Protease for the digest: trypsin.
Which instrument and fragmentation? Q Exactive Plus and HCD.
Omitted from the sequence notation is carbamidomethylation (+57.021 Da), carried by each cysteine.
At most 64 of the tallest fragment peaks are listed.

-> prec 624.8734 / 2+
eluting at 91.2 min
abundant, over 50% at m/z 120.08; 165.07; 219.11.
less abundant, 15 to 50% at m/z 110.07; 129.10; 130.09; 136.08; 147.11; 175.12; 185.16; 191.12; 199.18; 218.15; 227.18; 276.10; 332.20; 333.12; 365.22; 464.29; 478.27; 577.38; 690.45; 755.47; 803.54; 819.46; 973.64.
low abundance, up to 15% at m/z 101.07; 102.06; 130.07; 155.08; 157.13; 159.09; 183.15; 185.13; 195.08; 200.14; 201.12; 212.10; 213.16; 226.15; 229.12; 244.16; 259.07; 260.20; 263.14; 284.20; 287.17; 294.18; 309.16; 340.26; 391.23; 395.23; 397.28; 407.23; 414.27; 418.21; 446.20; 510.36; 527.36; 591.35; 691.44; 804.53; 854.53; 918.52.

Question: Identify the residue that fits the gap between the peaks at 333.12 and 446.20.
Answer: The two peaks differ by 113.08; this matches leucine or isoleucine (L/I), residue mass 113.08.

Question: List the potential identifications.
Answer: {"M(ox)QGILLLVFAK": "99%"}

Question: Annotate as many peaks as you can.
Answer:
Imm-F: 120.08
y1-H2O: 129.10
y1: 147.11
y3: 365.22
b2: 276.10
y6: 690.45
y7: 803.54
b3: 333.12
y1-NH3: 130.09
y9: 973.64
y2: 218.15
y4: 464.29
y2-NH3: 201.12
Imm-Q: 101.07
internal GIL: 284.20
b2-CH4SO: 212.10
a4: 418.21
b2-NH3: 259.07
internal GILL: 397.28
internal ILL: 340.26
y2-H2O: 200.14
b4: 446.20

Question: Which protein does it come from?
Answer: Inositol polyphosphate 5-phosphatase K (INPP5K, Q9BT40), residues 93 to 103.

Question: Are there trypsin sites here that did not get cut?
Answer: Zero missed sites.